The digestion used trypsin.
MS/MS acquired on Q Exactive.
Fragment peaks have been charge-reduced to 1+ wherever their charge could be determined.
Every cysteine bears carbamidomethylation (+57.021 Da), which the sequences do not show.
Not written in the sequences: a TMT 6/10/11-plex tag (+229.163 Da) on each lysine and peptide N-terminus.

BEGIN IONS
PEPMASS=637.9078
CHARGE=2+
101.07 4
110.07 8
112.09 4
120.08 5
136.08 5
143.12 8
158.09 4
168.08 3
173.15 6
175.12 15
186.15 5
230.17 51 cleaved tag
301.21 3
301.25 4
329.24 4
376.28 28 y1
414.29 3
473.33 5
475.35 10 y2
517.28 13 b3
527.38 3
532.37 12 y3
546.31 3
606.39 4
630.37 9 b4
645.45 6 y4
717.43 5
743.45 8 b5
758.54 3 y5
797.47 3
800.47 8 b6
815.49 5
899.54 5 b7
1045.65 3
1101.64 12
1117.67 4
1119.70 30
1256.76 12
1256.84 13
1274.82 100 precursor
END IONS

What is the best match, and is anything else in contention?
1. GTQ(+0.98)LLGVK: high

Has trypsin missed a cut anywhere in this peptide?
It has none.

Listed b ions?
b3, b4, b5, b6 and b7.